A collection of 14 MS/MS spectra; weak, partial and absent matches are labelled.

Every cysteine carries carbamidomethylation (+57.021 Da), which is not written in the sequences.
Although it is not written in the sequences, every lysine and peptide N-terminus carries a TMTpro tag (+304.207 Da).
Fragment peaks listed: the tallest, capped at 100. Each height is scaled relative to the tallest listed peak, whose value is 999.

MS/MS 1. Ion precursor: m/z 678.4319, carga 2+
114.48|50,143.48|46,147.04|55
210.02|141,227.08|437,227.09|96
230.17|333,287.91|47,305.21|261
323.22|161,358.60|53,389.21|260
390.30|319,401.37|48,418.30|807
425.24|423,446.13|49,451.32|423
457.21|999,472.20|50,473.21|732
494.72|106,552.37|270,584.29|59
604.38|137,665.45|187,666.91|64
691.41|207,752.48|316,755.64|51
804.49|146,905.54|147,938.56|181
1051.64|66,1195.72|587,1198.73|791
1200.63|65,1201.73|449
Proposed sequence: LAAMITK
Estimated confidence: 90%
Annotation: tag ion 305.21 | a1 390.30 | b1 418.30 | y1 451.32 | y2 552.37 | y3 665.45 | b4 691.41 | b5 804.49 | b6 905.54 | y6 938.56

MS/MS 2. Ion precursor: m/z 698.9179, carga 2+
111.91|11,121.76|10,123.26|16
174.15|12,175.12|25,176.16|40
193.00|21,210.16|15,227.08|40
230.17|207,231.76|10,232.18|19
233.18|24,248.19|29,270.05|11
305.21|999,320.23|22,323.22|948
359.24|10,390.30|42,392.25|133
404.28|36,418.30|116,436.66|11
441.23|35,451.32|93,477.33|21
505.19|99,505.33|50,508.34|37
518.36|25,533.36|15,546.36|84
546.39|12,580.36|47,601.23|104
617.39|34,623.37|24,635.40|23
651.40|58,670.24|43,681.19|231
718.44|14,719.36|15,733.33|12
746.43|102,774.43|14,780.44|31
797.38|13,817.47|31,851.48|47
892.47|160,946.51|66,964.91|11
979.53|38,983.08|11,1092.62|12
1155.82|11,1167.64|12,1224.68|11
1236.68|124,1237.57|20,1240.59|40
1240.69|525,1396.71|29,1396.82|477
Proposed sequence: LQAEAEK
Estimated confidence: 90%
Annotation: tag ion 305.21 | a1 390.30 | b1 418.30 | y1 451.32 | a2 518.36 | b2 546.36 | y2 580.36 | b3 617.39 | y3 651.40 | a4 718.44 | b4 746.43 | y4 780.44 | b5 817.47 | y5 851.48 | b6 946.51 | y6 979.53 | precursor 1396.82

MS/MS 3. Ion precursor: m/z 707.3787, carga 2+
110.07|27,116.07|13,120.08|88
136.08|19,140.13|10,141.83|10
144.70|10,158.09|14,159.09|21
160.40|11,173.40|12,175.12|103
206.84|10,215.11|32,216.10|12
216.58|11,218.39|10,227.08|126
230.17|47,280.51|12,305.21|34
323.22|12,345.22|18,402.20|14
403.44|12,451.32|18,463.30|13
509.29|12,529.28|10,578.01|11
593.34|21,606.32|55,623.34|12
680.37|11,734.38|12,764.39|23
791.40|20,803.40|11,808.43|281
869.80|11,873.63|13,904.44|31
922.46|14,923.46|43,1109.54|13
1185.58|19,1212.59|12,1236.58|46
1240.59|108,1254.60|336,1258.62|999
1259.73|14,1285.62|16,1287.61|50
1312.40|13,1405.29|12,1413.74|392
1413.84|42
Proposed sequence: WDQSTFIGR
Estimated confidence: 50%
Alternative assignments: WDQSTFLGR, probability 50%
The sequence fits with Ile and with Leu.
Annotation for the leading candidate: Imm-F 120.08 | y1-NH3 158.09 | Imm-W 159.09 | y1 175.12 | y2-NH3 215.11 | tag ion 305.21 | y3 345.22 | a1 463.30 | y5 593.34 | b2 606.32 | y6 680.37 | b3 734.38 | y7-NH3 791.40 | b4-H2O 803.40 | y7 808.43 | b5-H2O 904.44 | b5 922.46 | y8 923.46 | precursor 1413.74

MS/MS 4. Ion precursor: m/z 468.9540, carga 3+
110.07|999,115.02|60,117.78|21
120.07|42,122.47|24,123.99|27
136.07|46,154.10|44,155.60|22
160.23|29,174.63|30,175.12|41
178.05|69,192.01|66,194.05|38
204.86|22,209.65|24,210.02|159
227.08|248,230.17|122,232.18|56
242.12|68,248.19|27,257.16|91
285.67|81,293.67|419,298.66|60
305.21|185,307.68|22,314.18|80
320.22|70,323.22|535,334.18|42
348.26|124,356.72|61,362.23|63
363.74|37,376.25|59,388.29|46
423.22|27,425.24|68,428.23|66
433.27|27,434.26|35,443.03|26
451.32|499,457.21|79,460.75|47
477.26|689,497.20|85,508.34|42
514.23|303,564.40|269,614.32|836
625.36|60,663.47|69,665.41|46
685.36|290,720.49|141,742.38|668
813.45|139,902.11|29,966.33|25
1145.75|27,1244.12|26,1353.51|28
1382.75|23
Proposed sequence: GDHAGVLK
Estimated confidence: 95%
Annotation: Imm-H 110.07 | b3-H2O^2+ 298.66 | tag ion 305.21 | b4-H2O^2+ 334.18 | b1 362.23 | y1 451.32 | b2 477.26 | y2 564.40 | b3 614.32 | y3 663.47 | b4 685.36 | y4 720.49 | b5 742.38

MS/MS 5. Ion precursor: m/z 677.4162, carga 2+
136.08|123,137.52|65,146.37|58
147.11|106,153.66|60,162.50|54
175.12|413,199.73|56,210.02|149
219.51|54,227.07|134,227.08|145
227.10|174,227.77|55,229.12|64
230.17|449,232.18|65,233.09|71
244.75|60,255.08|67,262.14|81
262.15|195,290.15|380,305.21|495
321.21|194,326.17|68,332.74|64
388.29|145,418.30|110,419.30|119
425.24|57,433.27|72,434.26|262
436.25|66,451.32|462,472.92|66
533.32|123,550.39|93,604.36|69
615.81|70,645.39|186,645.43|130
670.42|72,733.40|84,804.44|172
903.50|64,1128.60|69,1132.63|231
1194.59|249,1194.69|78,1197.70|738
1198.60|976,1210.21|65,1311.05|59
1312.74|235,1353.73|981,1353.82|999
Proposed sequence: no confident match

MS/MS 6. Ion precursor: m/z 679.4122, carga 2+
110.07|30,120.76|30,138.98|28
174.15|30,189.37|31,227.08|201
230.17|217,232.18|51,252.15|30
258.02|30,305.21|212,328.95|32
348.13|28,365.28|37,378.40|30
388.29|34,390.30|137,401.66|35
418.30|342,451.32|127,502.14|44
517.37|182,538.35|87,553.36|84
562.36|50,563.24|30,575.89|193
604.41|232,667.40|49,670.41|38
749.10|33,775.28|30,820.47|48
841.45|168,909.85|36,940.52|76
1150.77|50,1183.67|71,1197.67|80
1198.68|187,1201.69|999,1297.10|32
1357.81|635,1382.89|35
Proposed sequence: LVSSESK
Estimated confidence: 70%
Alternative assignments: something unlisted, probability 30%
Annotation: tag ion 305.21 | a1 390.30 | b1 418.30 | y1 451.32 | b2 517.37 | y2 538.35 | y3 667.40 | precursor-H2O^2+ 670.41 | b5 820.47 | y5 841.45 | y6 940.52 | precursor 1357.81

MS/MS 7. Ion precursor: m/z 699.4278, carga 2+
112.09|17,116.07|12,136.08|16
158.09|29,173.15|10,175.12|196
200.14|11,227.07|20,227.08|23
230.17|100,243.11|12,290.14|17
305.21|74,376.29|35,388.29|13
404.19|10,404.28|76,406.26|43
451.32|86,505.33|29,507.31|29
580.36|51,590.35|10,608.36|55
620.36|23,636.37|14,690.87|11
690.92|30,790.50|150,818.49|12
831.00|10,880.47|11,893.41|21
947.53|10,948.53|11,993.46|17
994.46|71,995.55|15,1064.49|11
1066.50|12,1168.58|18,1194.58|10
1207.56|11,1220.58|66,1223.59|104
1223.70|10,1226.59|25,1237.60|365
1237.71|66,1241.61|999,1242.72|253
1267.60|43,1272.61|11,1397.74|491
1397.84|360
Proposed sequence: TTTPLEK
Estimated confidence: 50%
Alternative assignments: something unlisted, probability 50%
Annotation: tag ion 305.21 | b1 406.26 | y1 451.32 | b2 507.31 | y2 580.36 | b3-H2O 590.35 | b3 608.36 | y4 790.50 | b5 818.49 | b6 947.53 | b6 isotope 948.53 | precursor 1397.84

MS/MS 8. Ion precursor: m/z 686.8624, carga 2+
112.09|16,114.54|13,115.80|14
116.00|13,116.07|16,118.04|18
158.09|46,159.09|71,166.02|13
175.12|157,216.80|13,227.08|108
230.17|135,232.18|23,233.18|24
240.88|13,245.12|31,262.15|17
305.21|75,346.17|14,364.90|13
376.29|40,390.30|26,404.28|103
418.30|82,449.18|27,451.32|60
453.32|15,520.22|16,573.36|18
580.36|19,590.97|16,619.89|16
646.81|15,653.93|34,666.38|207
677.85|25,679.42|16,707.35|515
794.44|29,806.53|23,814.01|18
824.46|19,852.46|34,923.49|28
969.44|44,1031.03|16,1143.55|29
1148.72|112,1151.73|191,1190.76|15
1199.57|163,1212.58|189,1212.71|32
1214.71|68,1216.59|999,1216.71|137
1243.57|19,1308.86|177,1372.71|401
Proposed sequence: VFDWASTSR
Estimated confidence: 85%
Alternative assignments: something unlisted, probability 15%
Annotation: Imm-R-NH3 112.09 | y1-NH3 158.09 | Imm-W 159.09 | y1 175.12 | y2-NH3 245.12 | y2 262.15 | tag ion 305.21 | y3-NH3 346.17 | a1 376.29 | b1 404.28 | internal FDW 449.18 | internal FDWA 520.22 | b3 666.38 | precursor-H2O^2+ 677.85 | y6 707.35 | a4 824.46 | b4 852.46 | b5 923.49 | y8 969.44 | precursor 1372.71

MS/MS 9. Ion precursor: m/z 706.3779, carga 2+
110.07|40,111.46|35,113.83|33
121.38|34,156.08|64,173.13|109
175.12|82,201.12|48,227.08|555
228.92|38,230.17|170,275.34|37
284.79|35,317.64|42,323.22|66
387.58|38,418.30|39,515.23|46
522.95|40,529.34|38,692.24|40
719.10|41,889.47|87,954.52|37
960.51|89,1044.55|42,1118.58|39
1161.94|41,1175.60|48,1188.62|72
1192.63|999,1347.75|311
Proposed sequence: no peptide assigned

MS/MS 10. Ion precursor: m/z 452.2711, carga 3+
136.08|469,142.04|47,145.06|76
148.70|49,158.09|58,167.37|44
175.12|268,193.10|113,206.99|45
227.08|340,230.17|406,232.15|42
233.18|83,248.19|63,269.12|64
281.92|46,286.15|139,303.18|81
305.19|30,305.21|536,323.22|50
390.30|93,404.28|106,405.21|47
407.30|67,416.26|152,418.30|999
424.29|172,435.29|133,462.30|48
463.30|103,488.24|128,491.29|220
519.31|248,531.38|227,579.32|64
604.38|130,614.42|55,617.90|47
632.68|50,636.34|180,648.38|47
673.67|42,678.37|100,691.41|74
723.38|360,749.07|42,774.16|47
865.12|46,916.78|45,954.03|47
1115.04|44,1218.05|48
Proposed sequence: LLTSGYLQR
Estimated confidence: 99%
Annotation: Imm-Y 136.08 | internal SG 145.06 | y1-NH3 158.09 | y1 175.12 | y2-NH3 286.15 | y2 303.18 | tag ion 305.21 | a1 390.30 | y3 416.26 | b1 418.30 | b2 531.38 | y4 579.32 | b3-H2O 614.42 | y5 636.34 | y6 723.38

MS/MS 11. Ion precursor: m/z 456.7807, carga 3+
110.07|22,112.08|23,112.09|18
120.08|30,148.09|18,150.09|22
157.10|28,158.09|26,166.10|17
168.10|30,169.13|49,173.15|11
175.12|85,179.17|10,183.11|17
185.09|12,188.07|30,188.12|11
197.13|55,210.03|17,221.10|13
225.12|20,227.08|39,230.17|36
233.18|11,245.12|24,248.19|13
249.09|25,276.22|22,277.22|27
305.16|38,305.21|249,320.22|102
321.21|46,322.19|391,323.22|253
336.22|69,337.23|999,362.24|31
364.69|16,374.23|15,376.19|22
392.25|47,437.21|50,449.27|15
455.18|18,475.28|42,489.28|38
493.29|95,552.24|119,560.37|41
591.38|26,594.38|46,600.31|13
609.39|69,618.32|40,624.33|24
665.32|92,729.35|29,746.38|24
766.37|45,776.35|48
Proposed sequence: unidentified

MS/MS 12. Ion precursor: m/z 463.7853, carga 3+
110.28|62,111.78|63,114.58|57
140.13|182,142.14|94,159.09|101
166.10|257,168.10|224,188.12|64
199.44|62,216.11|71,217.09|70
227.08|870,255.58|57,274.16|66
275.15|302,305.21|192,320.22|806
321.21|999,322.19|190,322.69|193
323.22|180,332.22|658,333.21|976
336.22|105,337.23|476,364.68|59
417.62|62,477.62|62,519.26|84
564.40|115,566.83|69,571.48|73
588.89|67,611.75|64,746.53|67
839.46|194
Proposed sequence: no reliable match

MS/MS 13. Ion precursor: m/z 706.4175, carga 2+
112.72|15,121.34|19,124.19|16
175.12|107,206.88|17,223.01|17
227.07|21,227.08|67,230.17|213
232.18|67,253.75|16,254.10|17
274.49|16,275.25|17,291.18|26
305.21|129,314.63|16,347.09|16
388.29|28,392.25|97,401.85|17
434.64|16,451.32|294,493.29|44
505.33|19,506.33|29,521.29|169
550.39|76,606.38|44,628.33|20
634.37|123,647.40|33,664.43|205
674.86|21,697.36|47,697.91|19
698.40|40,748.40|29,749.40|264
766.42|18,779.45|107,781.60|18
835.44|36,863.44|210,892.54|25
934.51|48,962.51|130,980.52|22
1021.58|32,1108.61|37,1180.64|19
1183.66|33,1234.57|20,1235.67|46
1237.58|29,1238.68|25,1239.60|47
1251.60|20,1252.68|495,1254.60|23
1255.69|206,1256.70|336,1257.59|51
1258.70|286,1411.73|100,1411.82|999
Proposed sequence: no confident match

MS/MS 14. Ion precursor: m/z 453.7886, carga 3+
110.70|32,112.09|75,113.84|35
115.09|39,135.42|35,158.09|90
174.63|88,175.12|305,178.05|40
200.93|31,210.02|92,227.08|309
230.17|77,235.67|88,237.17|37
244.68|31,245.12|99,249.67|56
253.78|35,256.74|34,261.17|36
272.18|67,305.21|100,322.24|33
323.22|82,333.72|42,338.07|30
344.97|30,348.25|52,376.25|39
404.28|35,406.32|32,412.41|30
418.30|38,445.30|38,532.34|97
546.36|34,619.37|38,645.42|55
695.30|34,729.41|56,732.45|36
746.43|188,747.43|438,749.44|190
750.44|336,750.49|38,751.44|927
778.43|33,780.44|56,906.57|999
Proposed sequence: unknown

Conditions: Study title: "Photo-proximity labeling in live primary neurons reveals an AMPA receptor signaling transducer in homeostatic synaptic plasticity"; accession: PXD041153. Origin (species): Rattus norvegicus. Photo-proximity labeling with antibody-conjugated flavin photocatalysts was used in live primary rat neurons to biotinylate and recover proteins near the GluA1 subunit of AMPA receptors. Enriched proteins were quantified by TMT multiplexed proteomics to find interactors, leading to a calcium sensor involved in homeostatic plasticity. Sample details: material: primary neurons. Proteins were cut into peptides with trypsin. Source instrument: Orbitrap Exploris 480. Fragment peaks have been charge-reduced to 1+ wherever their charge could be determined.